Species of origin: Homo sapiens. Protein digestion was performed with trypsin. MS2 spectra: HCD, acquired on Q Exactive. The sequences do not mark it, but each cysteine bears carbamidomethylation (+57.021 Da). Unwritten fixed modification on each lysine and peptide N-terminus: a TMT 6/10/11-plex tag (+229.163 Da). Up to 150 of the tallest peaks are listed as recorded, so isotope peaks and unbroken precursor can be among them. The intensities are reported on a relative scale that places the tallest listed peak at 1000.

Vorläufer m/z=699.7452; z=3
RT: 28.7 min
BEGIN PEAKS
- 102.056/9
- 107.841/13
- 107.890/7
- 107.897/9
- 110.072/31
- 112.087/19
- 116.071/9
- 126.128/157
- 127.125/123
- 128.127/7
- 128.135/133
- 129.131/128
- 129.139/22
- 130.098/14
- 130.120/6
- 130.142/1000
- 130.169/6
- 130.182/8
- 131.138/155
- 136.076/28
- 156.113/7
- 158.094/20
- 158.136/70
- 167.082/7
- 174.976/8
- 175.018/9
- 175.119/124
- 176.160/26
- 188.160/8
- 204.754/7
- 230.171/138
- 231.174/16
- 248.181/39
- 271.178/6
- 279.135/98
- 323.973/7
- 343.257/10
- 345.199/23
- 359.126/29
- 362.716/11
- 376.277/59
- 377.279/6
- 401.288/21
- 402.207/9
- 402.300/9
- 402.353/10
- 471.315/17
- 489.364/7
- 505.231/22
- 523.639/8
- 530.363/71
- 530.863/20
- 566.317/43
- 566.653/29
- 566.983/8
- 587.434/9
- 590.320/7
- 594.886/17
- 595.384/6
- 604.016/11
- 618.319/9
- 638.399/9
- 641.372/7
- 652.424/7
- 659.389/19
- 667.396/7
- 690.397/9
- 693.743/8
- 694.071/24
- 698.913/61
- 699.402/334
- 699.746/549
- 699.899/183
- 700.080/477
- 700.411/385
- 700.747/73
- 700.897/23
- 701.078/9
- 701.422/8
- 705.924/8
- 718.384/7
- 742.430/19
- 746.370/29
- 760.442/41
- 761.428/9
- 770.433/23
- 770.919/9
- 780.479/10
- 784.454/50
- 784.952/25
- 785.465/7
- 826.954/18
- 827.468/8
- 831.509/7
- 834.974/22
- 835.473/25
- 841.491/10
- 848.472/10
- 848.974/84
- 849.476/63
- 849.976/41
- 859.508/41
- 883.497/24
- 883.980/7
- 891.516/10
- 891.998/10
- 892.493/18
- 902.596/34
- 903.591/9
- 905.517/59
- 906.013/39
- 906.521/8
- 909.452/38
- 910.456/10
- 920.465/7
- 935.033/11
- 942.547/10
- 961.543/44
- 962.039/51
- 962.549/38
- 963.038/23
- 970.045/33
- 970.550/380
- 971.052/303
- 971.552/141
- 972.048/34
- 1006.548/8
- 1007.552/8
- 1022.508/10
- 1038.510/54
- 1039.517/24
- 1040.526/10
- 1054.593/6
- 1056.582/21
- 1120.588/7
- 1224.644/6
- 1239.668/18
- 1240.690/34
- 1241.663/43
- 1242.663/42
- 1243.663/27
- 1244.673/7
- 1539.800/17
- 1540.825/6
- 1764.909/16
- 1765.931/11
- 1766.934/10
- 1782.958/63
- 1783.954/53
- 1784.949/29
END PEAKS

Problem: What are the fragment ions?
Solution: y1 (175.119); y3 (401.288); y8 (1038.510); b1 (587.434); b3++ (530.363); b4++ (594.886); b5++ (638.399); b7++ (784.454); b8++ (848.974); b9++ (905.517); y1-NH3 (158.094); y2-NH3 (271.178); y5-H2O (641.372); precursor-H2O+++ (693.743); precursor-NH3+++ (694.071); precursor+++ (699.746); Imm-E (102.056); Imm-R-NH3 (112.087); Imm-Y (136.076); cleaved tag (230.171); tag reporter (126.128); tag reporter (127.125); tag reporter (128.127); tag reporter (128.135); tag reporter (129.131); tag reporter (129.139); tag reporter (130.142); tag reporter (131.138); cleaved tag isotope (231.174); b3++ isotope (530.863); b4++ isotope (595.384); precursor+++ isotope (700.080); precursor+++ 2nd isotope (700.411); precursor+++ 3rd isotope (700.747); b7++ isotope (784.952); b8++ isotope (849.476); b8++ 2nd isotope (849.976); b9++ isotope (906.013); b9++ 2nd isotope (906.521); y8 isotope (1039.517); y8 2nd isotope (1040.526)

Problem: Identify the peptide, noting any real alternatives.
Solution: KKDESYEELLR 0.99

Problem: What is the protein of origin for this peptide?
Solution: Titin (TTN, Q8WZ42), residues 2022 to 2032.